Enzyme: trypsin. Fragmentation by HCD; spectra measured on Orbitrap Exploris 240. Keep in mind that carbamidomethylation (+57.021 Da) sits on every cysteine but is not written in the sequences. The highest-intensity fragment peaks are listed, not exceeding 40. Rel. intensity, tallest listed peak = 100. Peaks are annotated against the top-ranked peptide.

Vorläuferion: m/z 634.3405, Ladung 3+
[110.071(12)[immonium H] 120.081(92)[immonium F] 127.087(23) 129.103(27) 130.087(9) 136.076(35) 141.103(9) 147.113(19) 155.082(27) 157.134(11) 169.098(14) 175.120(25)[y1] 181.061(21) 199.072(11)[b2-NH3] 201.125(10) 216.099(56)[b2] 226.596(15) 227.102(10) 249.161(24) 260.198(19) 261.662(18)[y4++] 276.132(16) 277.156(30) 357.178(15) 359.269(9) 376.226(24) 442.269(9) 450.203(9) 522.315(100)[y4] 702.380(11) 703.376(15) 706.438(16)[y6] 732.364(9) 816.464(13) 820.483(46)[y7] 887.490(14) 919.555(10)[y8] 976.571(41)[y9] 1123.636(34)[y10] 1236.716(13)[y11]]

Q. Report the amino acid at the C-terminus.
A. Arginine, written R.

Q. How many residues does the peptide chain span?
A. 17 amino acid residues.

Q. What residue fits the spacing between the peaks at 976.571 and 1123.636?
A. With a residue mass of 147.068, phenylalanine (F) matches the gap of 147.065.

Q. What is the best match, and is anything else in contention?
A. SQSSFQLFGVNALPHIR
Confidence: 0.99

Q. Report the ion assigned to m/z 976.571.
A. Ion y9 is the peak at m/z 976.571: the last 9 residues (GVNALPHIR), charge 1+.

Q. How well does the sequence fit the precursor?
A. Calculation gives m/z 634.3391, hence an error of +2.2 ppm.